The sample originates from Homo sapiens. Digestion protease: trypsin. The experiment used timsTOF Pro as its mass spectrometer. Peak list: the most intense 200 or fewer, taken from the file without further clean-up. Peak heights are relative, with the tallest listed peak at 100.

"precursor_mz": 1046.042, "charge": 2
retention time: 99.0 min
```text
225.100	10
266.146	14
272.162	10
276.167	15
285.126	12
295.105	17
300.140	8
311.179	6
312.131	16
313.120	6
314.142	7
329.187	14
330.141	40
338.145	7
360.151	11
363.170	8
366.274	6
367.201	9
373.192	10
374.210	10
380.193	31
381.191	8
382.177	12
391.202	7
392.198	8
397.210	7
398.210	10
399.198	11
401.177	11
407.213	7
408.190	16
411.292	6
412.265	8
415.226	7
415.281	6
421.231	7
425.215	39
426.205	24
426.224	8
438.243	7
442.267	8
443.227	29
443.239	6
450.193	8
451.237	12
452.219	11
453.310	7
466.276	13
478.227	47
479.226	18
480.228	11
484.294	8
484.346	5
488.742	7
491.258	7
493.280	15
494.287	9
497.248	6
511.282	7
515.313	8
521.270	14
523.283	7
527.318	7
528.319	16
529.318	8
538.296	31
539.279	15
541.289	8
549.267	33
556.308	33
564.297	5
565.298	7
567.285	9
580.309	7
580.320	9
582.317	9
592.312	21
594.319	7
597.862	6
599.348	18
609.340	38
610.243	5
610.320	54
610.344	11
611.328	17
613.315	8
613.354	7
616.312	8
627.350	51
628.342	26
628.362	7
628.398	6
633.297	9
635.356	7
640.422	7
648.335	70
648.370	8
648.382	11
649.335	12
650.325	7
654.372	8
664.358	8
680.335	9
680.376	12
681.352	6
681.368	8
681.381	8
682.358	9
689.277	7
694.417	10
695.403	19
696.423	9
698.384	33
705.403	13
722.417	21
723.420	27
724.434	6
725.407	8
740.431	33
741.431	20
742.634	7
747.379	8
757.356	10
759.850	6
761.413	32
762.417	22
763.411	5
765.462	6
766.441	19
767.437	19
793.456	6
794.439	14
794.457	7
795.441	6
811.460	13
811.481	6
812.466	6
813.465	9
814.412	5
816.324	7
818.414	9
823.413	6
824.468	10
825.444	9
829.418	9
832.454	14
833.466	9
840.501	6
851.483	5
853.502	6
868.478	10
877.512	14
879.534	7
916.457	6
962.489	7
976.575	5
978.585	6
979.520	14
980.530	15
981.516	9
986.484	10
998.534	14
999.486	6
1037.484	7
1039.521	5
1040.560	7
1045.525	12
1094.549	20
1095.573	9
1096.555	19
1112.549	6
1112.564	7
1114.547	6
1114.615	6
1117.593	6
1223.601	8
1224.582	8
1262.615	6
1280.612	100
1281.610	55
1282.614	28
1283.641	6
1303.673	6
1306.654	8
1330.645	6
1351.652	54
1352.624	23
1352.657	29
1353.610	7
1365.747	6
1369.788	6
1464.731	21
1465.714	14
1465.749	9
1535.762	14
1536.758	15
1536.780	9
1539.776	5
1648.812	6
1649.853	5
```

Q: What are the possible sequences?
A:
* NGGTILAIAGEDFAIVASDTR [high]

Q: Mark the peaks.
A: y12 (1280.61), y6 (648.34), y12 isotope (1281.61), b7-NH3 (610.32), y13 (1351.65), b7 (627.35), y4 (478.23), b4 (330.14), b5-H2O (425.22), b7-H2O (609.34), y5 (549.27), b8 (740.43), b6 (556.31), y7 (761.41), b6-H2O (538.30), y13 isotope (1352.66), b5 (443.23), y12 2nd isotope (1282.61), b5-NH3 (426.21), y7 isotope (762.42), y14 (1464.73), b8-H2O (722.42), b8 isotope (741.43), y10 (1094.55), y4 isotope (479.23), a7 (599.35), b7-NH3 isotope (611.33), a6 (528.32), b4-H2O (312.13), y2 (276.17), b6-NH3 (539.28), y15 isotope (1536.76), y9 isotope (980.53), y9 (979.52), y15 (1535.76), y8 (832.45), b9-NH3 (794.44), b9 (811.46), y6 isotope (649.34), b7-H2O isotope (610.34), y4 2nd isotope (480.23), b10 (868.48), internal GTI (272.16), y11 (1223.60), a6 isotope (529.32), b12 (1112.56), y9-NH3 (962.49), b4-NH3 (313.12), b9-NH3 isotope (795.44), y12-H2O (1262.62), b9 isotope (812.47), b14 (1330.65), a10 (840.50), b9-H2O (793.46)